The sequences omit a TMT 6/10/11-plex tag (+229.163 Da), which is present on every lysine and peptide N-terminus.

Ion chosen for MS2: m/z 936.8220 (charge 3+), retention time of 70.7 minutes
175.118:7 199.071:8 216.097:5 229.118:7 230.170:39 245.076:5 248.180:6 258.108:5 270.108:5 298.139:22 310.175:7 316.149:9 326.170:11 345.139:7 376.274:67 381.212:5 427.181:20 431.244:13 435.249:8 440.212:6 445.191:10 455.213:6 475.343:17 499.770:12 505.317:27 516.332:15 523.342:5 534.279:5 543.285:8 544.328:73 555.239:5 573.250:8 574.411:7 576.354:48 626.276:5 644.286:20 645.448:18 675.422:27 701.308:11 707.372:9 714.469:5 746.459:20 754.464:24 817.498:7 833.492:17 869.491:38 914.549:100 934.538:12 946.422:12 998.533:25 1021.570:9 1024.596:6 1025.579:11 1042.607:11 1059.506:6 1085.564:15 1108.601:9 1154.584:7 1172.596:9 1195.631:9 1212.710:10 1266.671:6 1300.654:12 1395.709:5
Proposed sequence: SNLPLDESSQLEASSSTSAVAEK
Conf.: 99%
Other contenders: none in contention
Chemical formula: C112[13C]8H200N28[15N]2O46 | Calculated monoisotopic mass: 2807.4442 Da | Error: -0.0 ppm | Matched intensity: 58% | Backbone bonds with an ion: 20 of 22 | Organism: Drosophila melanogaster | Neutral mass: 2807.444 Da | Residues the ladder does not order: S1-N2, P4-L5
Labelled peaks:
- int. SQ, 216.097
- int. LD, 229.118
- intact tag, 230.170
- int. DE, 245.076
- int. PLD, 326.170
- y1, 376.274
- b2, 431.244
- int. LDES, 445.191
- int. PLDE, 455.213
- y2, 505.317
- a3, 516.332
- b3, 544.328
- y3, 576.354
- y4, 675.422
- y5, 746.459
- b5, 754.464
- y6, 833.492
- b6, 869.491
- y7, 934.538
- b7, 998.533
- y8, 1021.570
- b8, 1085.564
- y9, 1108.601
- b9-H2O, 1154.584
- b9, 1172.596
- y10, 1195.631
- y11, 1266.671
- b10, 1300.654
- y12, 1395.709

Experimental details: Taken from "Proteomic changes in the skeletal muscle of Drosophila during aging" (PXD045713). Biological source: Drosophila melanogaster. Conditions of this sample: run type: fraction series; strain: w1118; material: thorax (skeletal muscle), male; mixed conditions: age 1 week and 8 weeks; fraction: 4. The protein sample was treated with trypsin for digestion. Instrument: Orbitrap Fusion, HCD.